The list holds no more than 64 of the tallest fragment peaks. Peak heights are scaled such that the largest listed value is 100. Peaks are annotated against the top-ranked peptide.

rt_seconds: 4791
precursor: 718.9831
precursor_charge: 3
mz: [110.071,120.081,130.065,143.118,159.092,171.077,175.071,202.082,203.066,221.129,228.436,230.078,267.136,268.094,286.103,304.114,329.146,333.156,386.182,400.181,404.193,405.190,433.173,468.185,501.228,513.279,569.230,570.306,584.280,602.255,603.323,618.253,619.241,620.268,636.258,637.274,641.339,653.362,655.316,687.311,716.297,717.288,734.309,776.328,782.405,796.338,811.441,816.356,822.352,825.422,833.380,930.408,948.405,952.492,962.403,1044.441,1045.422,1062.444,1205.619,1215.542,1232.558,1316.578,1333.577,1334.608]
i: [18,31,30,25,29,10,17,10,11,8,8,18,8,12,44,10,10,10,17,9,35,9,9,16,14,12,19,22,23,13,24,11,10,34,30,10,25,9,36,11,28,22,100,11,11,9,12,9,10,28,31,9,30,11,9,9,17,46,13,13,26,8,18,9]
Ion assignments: 267.14 (y2 +TF), 404.19 (y3 +H), 620.27 (y5 +SE), 734.31 (y6 +N), 833.38 (y7 +V), 948.41 (y8 +D), 1062.44 (y9 +N), 1232.56 (y11 +GL), 203.07 (b2 +DS), 304.11 (b3 +T), 636.26 (b6 +FNA), 822.35 (b7 +W), 386.18 (y3-18), 602.26 (y5-18), 716.30 (y6-18), 717.29 (y6-17), 816.36 (y7-17), 930.41 (y8-18), 1044.44 (y9-18), 1045.42 (y9-17), 1215.54 (y11-17), 1316.58 (y12-17), 286.10 (b3-18), 433.17 (b4-18), 618.25 (b6-18), 619.24 (b6-17), 962.40 (b9-18), 175.07 (a2), 202.08 (internal NS), 230.08 (internal ND), 329.15 (internal NDV), 333.16 (internal FNA), 400.18 (internal GLND), 468.19 (internal NSEH), 110.07 (Imm-H), 120.08 (Imm-F), 159.09 (Imm-W)
Sequences that fit:
* DSTFNAWTGLNDVNSEHTF	very strong, 99%
Mods: none | Calculated monoisotopic mass: 2153.9290 Da | Mass error: -0.7 ppm | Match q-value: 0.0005 | Species: Rattus norvegicus | Peptide ends: one end was not made by the enzyme | Order not shown by the fragments: D1-S2, F4-A6, G9-L10, S15-E16, T18-F19

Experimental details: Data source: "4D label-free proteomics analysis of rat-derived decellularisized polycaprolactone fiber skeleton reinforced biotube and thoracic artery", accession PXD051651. The sample comes from Rattus norvegicus. Decellularized scaffolds trypsin-digested; peptides separated on EASY-nLC 1000 nano-UHPLC, NSI ionization, analysed label-free (4D) on Orbitrap Exploris 480. Sample details: material: decellularized polycaprolactone fiber reinforced biotube. enzyme=trypsin. Fragmentation = HCD.